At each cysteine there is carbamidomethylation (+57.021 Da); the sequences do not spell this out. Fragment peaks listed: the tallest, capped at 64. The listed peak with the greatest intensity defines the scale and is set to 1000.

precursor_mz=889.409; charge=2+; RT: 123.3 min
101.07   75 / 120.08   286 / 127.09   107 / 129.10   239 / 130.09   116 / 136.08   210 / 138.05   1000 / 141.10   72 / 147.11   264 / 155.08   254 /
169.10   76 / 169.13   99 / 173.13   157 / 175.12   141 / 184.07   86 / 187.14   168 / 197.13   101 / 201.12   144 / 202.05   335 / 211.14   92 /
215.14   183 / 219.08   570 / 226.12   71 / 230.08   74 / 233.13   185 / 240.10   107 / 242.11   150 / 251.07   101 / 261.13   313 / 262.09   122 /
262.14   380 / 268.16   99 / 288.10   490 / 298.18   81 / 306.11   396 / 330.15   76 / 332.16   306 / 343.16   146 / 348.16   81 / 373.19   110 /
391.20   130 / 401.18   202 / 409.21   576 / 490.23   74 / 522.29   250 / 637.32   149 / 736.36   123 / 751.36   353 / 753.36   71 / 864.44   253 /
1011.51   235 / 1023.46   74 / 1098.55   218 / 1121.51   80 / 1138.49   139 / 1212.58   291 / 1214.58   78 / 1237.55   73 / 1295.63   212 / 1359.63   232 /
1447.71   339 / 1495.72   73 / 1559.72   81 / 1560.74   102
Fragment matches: {"y1+ +K": 147.11, "y2+ +D": 262.14, "y3+ +F": 409.21, "y4+ +I": 522.29, "y5+ +D": 637.32, "y6+ +N": 751.36, "y7+ +I": 864.44, "y8+ +F": 1011.51, "y9+ +S": 1098.55, "y10+ +N": 1212.58, "y11+ +M[+15.9949]": 1359.63, "b2+ +AM[+15.9949]": 219.08, "b3+ +S": 306.11, "y1-H2O+": 129.10, "y1-NH3+": 130.09, "y3-H2O+": 391.20, "y11-CH4SO+": 1295.63, "b2-CH4SO+": 155.08, "b3-CH4SO+": 242.11, "b3-H2O+": 288.10, "b4-H2O+": 401.18, "int(SI-CO)": 173.13, "int(SI)": 201.12, "int(ND)": 230.08, "int(IM[+15.9949]-CO)": 233.13, "int(IM[+15.9949])": 261.13, "int(M[+15.9949]N)": 262.09, "int(M[+15.9949]SI-H2O)": 330.15, "int(IND)": 343.16, "int(M[+15.9949]SI)": 348.16, "int(FIND)": 490.23, "imm F": 120.08}
Proposed peptide: AM[+15.9949]SIM[+15.9949]NSFINDIFDK (almost certain)
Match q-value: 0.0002
Organism: Chlorella vulgaris

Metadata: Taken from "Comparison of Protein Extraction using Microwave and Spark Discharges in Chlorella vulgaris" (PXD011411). The sample originates from Chlorella vulgaris. Sample conditions: material: whole cells; treatment: spark discharge; extract: pellet; time: directly processed. The digesting enzyme was trypsin. Run on Q Exactive, fragmented with HCD.